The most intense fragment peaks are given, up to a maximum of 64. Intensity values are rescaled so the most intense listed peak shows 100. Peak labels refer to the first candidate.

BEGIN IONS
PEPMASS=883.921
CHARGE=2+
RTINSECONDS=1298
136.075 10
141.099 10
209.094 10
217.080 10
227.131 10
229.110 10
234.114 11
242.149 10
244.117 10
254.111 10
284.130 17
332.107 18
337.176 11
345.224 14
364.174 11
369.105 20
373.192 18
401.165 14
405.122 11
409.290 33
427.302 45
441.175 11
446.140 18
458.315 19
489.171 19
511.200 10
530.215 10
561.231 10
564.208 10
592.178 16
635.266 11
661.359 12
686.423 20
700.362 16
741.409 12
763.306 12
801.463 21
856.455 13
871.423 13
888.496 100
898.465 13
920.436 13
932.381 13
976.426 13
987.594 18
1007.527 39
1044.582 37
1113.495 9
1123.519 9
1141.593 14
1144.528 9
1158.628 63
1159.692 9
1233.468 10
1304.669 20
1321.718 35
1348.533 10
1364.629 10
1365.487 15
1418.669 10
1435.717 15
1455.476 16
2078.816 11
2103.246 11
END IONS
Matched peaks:
345.224  y3
458.315  y4
686.423  y6
801.463  y7
888.496  y8
987.594  y9
1044.582  y10
1158.628  y11
1321.718  y12
661.359  y12^2
1435.717  y13
332.107  b3
446.140  b4
871.423  y8-17
1141.593  y11-17
1304.669  y12-17
1418.669  y13-17
592.178  b5-17
136.075  Y immonium
Peptide candidates: {"SDENYNGVSDVELRVA": "99%"}
Modified residues: none
Monoisotopic mass: 1765.8119 Da
Protein match: Sorting nexin-27 (SNX27, Q96L92)
Protein positions: 265-280
Observed mass: 1765.827 Da
Stretches of unproven order: S1-E3, V11-E12, R14-A16

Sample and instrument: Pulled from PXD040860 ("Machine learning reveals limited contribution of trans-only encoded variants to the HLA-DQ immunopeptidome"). Source organism: Homo sapiens. Experimental condition: run type: fraction series; strain: IHW09063; material: HLA-homozygous B lymphoblastoid cells; medium: RPMI with 15% fetal bovine serum and sodium pyruvate; extract: HLA-DQ-bound peptides (SPVL3 antibody affinity eluate); fraction: RP-HPLC fraction 20. Which protease was used? None; the peptides were measured undigested. Tandem mass spectra were obtained on TripleTOF 5600.